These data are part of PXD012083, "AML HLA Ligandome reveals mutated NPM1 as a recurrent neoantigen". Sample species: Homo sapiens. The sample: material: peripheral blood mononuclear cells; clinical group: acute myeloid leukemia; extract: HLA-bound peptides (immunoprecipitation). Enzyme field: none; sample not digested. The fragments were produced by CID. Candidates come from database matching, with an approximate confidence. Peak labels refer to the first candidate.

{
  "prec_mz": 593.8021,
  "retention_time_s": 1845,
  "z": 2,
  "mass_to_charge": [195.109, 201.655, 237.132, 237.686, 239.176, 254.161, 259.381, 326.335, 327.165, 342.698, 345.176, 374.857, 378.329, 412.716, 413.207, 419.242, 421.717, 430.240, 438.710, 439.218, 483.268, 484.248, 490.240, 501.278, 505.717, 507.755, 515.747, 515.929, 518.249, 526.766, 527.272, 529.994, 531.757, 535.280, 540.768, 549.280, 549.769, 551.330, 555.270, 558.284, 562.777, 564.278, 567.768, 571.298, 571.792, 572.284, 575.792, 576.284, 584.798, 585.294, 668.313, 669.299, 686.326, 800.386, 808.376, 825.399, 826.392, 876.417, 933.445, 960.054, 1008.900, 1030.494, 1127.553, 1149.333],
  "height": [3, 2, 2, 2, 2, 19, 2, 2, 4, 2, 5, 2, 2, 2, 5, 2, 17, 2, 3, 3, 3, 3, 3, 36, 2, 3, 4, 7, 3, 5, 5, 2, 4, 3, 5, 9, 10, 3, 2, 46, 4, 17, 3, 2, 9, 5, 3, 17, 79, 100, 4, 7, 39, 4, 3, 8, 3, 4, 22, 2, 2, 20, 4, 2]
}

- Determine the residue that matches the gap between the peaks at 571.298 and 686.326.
  The gap comes to 115.028. The residue that fits is aspartate (D), residue mass 115.027.

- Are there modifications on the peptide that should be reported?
  No, none to report.

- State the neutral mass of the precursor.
  Using (m/z − 1.00728) × 2, the mass is 1185.590 Da.

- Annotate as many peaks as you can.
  [(345.176, "y4"), (501.278, "y5 +R"), (876.417, "y8 +PYD"), (438.710, "y8^2"), (933.445, "y9 +G"), (1030.494, "y10 +P"), (515.747, "y10^2"), (254.161, "b2 +RP"), (571.298, "b5 +GPY"), (686.326, "b6 +D"), (421.717, "b7^2 +R"), (549.280, "b10^2 +PGT"), (327.165, "y4-H2O"), (483.268, "y5-H2O"), (484.248, "y5-NH3"), (237.132, "b2-NH3"), (668.313, "b6-H2O"), (669.299, "b6-NH3"), (825.399, "b7-NH3"), (412.716, "b7-H2O^2"), (413.207, "b7-NH3^2"), (490.240, "b9-NH3^2"), (540.768, "b10-NH3^2"), (584.798, "precursor-H2O^2")]

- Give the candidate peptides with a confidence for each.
  1. RPGPYDRPGTA [0.99]

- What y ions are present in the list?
  y4, y5, y8, y9 and y10.

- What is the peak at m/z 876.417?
  The identity of the m/z 876.417 peak is y8: the last 8 residues (PYDRPGTA), charge 1+.

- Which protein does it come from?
  Heterogeneous nuclear ribonucleoprotein F (HNRNPF, P52597), residues 206 to 216.

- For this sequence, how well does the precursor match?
  The calculated m/z equals 593.8018; accordingly, the error equals +0.5 ppm.